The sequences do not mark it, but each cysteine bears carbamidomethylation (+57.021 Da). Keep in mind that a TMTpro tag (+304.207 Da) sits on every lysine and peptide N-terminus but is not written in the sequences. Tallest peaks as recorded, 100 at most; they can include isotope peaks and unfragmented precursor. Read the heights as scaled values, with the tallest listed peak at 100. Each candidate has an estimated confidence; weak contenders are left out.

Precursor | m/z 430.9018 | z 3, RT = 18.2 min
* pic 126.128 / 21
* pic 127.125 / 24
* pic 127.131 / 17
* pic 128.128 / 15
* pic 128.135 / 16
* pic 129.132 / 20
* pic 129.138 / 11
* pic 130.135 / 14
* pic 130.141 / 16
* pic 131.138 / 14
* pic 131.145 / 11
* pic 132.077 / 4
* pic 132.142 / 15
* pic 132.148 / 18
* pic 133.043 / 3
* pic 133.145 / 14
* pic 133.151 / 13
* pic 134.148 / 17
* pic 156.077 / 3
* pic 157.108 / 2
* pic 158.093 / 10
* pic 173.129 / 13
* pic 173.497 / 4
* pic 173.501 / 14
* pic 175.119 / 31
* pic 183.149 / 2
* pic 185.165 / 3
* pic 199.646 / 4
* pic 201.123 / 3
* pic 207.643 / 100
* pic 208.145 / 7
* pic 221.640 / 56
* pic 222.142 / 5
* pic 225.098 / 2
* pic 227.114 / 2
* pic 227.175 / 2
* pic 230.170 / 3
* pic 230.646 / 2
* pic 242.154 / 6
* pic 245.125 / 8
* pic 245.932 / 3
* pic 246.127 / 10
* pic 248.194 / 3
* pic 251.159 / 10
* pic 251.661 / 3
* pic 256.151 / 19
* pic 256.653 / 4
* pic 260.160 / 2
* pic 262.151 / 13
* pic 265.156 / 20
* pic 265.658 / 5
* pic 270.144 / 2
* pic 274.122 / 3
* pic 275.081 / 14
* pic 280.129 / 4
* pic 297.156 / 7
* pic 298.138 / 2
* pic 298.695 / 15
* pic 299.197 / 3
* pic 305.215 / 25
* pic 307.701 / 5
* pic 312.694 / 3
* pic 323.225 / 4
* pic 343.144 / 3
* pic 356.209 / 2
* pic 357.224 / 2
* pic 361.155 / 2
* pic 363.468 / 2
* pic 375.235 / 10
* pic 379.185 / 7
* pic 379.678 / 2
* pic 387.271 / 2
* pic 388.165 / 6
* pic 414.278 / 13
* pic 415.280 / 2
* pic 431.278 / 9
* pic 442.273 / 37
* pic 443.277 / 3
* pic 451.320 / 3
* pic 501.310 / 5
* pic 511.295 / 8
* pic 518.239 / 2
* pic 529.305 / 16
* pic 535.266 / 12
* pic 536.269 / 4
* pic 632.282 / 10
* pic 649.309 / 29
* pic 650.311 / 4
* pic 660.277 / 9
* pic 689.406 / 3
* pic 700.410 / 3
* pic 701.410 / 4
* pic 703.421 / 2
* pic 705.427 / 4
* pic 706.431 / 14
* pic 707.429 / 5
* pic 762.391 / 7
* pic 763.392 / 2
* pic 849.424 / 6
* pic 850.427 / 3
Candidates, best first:
  HSLNCLSR | very high
Modified residues: only the fixed ones | Chemical formula: C47[13C]7H92N16[15N]2O16S | Backbone bonds with an ion: 7 of 7 | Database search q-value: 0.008 | Organism: Rattus norvegicus | Observed mass: 1289.684 Da
Labelled peaks: 126.13 -> reporter ion | 127.13 -> reporter ion | 127.13 -> reporter ion | 128.13 -> reporter ion | 128.14 -> reporter ion | 129.13 -> reporter ion | 129.14 -> reporter ion | 130.14 -> reporter ion | 130.14 -> reporter ion | 131.14 -> reporter ion | 131.15 -> reporter ion | 132.14 -> reporter ion | 132.15 -> reporter ion | 133.04 -> immonium C(cam) | 133.15 -> reporter ion | 133.15 -> reporter ion | 134.15 -> reporter ion | 157.11 -> y1-H2O | 158.09 -> y1-NH3 | 173.13 -> SL-CO internal | 175.12 -> y1 | 201.12 -> SL internal | 221.64 -> b1^2 | 222.14 -> b1^2 iso1 | 245.13 -> y2-NH3 | 246.13 -> CL-CO internal | 256.15 -> b2-H2O^2 | 256.65 -> b2-H2O^2 iso1 | 262.15 -> y2 | 265.16 -> b2^2 | 265.66 -> b2^2 iso1 | 274.12 -> CL internal | 275.08 -> NC internal | 305.22 -> whole tag | 312.69 -> b3-H2O^2 | 343.14 -> CLS-H2O internal | 357.22 -> y3-H2O | 361.16 -> CLS internal | 375.24 -> y3 | 388.17 -> LNC internal | 414.28 -> a1 | 415.28 -> a1 iso1 | 442.27 -> b1 | 443.28 -> b1 iso1 | 501.31 -> a2 | 511.30 -> b2-H2O | 518.24 -> y4-NH3 | 529.31 -> b2 | 535.27 -> y4 | 536.27 -> y4 iso1 | 632.28 -> y5-NH3 | 649.31 -> y5 | 650.31 -> y5 iso1 | 762.39 -> y6 | 763.39 -> y6 iso1 | 849.42 -> y7 | 850.43 -> y7 iso1

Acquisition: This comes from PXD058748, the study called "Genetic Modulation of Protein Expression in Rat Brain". The sample derives from Rattus norvegicus. Experimental condition: material: whole brain. The sample was digested using trypsin. Instrument used: Orbitrap Fusion. Fragmentation used: HCD.